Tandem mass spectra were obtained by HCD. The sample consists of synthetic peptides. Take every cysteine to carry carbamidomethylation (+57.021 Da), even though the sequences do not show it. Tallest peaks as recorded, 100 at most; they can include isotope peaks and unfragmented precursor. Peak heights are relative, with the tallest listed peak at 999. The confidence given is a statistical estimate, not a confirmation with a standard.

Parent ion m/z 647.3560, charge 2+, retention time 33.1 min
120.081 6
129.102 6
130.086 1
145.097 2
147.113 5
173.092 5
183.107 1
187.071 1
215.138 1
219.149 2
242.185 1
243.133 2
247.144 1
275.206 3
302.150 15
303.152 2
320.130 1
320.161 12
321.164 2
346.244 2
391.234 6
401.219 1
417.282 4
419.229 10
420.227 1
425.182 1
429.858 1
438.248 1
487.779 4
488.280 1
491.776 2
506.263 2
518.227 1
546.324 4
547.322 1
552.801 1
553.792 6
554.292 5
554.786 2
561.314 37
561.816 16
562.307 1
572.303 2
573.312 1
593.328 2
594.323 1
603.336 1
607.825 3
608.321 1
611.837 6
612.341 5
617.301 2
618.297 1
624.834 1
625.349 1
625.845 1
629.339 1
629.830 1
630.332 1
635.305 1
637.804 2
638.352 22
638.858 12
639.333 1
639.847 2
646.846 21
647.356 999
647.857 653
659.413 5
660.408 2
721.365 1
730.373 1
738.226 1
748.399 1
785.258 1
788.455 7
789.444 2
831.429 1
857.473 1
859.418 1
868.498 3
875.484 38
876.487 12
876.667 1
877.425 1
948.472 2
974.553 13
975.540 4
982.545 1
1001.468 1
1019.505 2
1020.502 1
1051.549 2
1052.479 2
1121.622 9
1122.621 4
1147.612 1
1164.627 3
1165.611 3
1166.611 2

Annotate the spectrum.
147.113 y1 +K, 275.206 y2 +K, 346.244 y3 +A, 417.282 y4 +A, 546.324 y5 +E, 659.413 y6 +L, 788.455 y7 +E, 875.484 y8 +S, 438.248 y8²⁺, 974.553 y9 +V, 487.779 y9²⁺, 1121.622 y10 +F, 561.314 y10²⁺, 611.837 y11²⁺ +T, 173.092 b2 +AT, 320.161 b3 +F, 419.229 b4 +V, 506.263 b5 +S, 635.305 b6 +E, 877.425 b8 +LE, 948.472 b9 +A, 1019.505 b10 +A, 1147.612 b11 +K, 129.102 y1-H2O, 130.086 y1-NH3, 857.473 y8-H2O, 552.801 y10-NH3²⁺, 302.150 b3-H2O, 401.219 b4-H2O, 617.301 b6-H2O, 730.373 b7-H2O, 859.418 b8-H2O, 145.097 a2, 391.234 a4, 638.352 p-H2O²⁺, 647.356 p²⁺, 215.138 internal EL-CO, 219.149 internal FV-CO, 243.133 internal EL, 247.144 internal FV, 120.081 imm F, 303.152 b3-H2O isotope, 321.164 b3 isotope, 488.280 y9²⁺ isotope, 547.322 y5 isotope, 561.816 y10²⁺ isotope, 612.341 y11²⁺ isotope, 638.858 p-H2O²⁺ isotope, 647.857 p²⁺ isotope, 876.487 y8 isotope, 1020.502 b10 isotope, 1122.621 y10 isotope

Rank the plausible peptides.
ATFVSELEAAKK
Est. probability: 0.99
Other contenders: none

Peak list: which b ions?
b2, b3, b4, b5, b6, b8, b9, b10 and b11.

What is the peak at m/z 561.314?
The annotation at m/z 561.314 is y10²⁺, which stands for the last 10 residues (FVSELEAAKK), charge 2+.